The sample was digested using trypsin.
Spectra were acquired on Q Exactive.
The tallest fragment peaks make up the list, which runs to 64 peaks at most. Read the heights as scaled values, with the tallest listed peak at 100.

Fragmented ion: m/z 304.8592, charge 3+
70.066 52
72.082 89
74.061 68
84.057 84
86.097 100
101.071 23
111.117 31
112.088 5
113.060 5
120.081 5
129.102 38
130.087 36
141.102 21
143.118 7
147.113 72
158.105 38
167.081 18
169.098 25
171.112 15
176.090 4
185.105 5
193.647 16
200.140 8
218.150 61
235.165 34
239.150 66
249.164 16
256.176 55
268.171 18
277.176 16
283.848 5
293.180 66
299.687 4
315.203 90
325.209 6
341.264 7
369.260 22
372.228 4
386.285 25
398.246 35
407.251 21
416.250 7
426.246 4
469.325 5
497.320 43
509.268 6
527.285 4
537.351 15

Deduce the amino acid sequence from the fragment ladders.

Precursor record: m/z 304.8592 | charge 3+ | neutral mass 911.556 Da.

y series read C-terminus first; origin at water plus a proton (19.018):
y1 147.113: +128.095 = K
y2 218.150: +71.037 = A
y3 315.203: +97.053 = P
y4 416.250: +101.047 = T
How far from the last y ion to MH+? 496.31 = an unassigned stretch

Starting from a proton (1.007), the b series reads from the N-terminus:
b2 256.176: +255.169 = a gap (could be R + V, in either order)
b3 369.260: +113.084 = L/I
b4 497.320: +128.060 = Q

Putting the steps together: {255.169}LQTPAK. This is not a full sequence. Mass does not tell L from I, so L stands for either.

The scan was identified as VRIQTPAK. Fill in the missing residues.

255.169 Da is VR, whose residues add up to 255.170.
The whole peptide comes to 911.555 Da, against 911.556 measured.

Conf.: very strong
Assigned peaks: 70.066 (P immonium); 72.082 (V immonium); 74.061 (y1^2); 86.097 (L/I immonium); 101.071 (Q immonium); 112.088 (R-NH3 immonium); 120.081 (b2-NH3^2); 129.102 (y1-H2O); 130.087 (y1-NH3); 141.102 (int(PA-CO)); 147.113 (y1); 158.105 (y3^2); 169.098 (int(PA)); 200.140 (y2-H2O); 218.150 (y2); 239.150 (b2-NH3); 249.164 (b4^2); 256.176 (b2); 299.687 (b5^2); 315.203 (y3); 341.264 (a3); 369.260 (b3); 407.251 (y7^2); 416.250 (y4); 469.325 (a4); 497.320 (b4); 527.285 (y5-NH3)